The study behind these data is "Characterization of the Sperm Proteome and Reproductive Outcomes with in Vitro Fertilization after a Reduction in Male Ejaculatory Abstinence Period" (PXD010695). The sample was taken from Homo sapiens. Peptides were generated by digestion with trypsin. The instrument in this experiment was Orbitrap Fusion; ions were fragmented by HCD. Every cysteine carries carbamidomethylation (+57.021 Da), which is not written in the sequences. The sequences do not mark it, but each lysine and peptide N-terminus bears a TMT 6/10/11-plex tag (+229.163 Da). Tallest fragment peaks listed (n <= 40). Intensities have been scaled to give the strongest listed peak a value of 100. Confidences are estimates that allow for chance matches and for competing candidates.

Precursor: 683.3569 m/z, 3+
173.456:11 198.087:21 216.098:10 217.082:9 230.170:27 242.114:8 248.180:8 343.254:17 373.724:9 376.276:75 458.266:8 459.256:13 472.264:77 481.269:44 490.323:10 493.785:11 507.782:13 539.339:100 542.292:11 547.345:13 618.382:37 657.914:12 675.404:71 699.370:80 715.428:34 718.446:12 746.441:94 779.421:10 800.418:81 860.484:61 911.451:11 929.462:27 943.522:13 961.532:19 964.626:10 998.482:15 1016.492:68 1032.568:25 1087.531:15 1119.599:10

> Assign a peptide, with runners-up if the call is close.
IFGAGANTASETCYK (99%)

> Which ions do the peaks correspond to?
[(376.276, "y1"), (539.339, "y2"), (699.370, "y3"), (800.418, "y4"), (929.462, "y5"), (1016.492, "y6"), (1087.531, "y7"), (343.254, "b1"), (490.323, "b2"), (547.345, "b3"), (618.382, "b4"), (675.404, "b5"), (746.441, "b6"), (860.484, "b7"), (961.532, "b8"), (1032.568, "b9"), (1119.599, "b10"), (911.451, "y5-H2O"), (998.482, "y6-H2O"), (943.522, "b8-H2O"), (718.446, "a6"), (198.087, "NT-H2O internal"), (216.098, "NT internal"), (217.082, "SE internal"), (230.170, "cleaved tag")]

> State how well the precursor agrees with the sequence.
We calculate m/z 683.3556, so the error is +1.9 ppm.

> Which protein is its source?
Disintegrin and metalloproteinase domain-containing protein 29 (ADAM29, Q9UKF5), residues 508 to 522.

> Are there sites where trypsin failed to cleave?
No site was missed.